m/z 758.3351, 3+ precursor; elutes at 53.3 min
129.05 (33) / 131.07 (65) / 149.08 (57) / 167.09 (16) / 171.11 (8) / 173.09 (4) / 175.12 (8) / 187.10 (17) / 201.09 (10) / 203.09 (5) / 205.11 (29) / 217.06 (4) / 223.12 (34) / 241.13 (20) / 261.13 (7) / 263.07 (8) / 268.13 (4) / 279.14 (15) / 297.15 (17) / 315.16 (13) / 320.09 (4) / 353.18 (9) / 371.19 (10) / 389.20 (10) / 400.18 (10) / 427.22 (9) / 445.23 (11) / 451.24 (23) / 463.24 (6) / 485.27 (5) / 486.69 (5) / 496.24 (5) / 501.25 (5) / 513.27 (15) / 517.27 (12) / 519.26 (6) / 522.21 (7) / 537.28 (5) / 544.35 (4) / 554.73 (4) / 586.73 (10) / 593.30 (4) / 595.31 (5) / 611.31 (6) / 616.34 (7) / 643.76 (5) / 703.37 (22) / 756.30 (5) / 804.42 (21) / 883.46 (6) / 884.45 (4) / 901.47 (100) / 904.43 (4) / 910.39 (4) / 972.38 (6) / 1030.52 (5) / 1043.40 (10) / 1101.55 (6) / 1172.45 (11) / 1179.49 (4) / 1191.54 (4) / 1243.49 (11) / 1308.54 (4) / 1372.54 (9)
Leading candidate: M(+15.99)N(+0.98)GALDHSEAEAEPTSVNVER
P(correct): 99%
Share of listed intensity explained: 38%
Bonds covered: 13 of 20
From protein: Uncharacterized protein (AXG93_4831s1400, A0A176W8N4)
Organism: Marchantia polymorpha
Measured neutral mass: 2271.983 Da
Order taken from the database: M1-N2, A4-H7, S8-E9, N18-E20
Fragment matches:
129.05 (33) "?" / 131.07 (65) "?" / 149.08 (57) "?" / 167.09 (16) "?" / 171.11 (8) "?" / 173.09 (4) "?" / 175.12 (8) "y(1)" / 187.10 (17) "?" / 201.09 (10) "?" / 203.09 (5) "?" / 205.11 (29) "?" / 217.06 (4) "?" / 223.12 (34) "?" / 241.13 (20) "?" / 261.13 (7) "?" / 263.07 (8) "b(2)" / 268.13 (4) "?" / 279.14 (15) "?" / 297.15 (17) "?" / 315.16 (13) "?" / 320.09 (4) "b(3)" / 353.18 (9) "?" / 371.19 (10) "?" / 389.20 (10) "?" / 400.18 (10) "?" / 427.22 (9) "?" / 445.23 (11) "?" / 451.24 (23) "y(8)++" / 463.24 (6) "?" / 485.27 (5) "?" / 486.69 (5) "b(9)++" / 496.24 (5) "?" / 501.25 (5) "?" / 513.27 (15) "?" / 517.27 (12) "y(4)" / 519.26 (6) "?" / 522.21 (7) "b(10)++" / 537.28 (5) "?" / 544.35 (4) "?" / 554.73 (4) "?" / 586.73 (10) "b(11)++" / 593.30 (4) "?" / 595.31 (5) "?" / 611.31 (6) "?" / 616.34 (7) "y(5)" / 643.76 (5) "?" / 703.37 (22) "y(6)" / 756.30 (5) "b(7)" / 804.42 (21) "y(7)" / 883.46 (6) "y(8)-H2O" / 884.45 (4) "y(8)-NH3" / 901.47 (100) "y(8)" / 904.43 (4) "?" / 910.39 (4) "?" / 972.38 (6) "b(9)" / 1030.52 (5) "y(9)" / 1043.40 (10) "b(10)" / 1101.55 (6) "y(10)" / 1172.45 (11) "b(11)" / 1179.49 (4) "b(12)-CH4SO" / 1191.54 (4) "?" / 1243.49 (11) "b(12)" / 1308.54 (4) "b(13)-CH4SO" / 1372.54 (9) "b(13)"

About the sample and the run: This one is from Marchantia polymorpha. Peptides were generated by digestion with trypsin. Fragmentation by HCD; spectra measured on Orbitrap Exploris 480.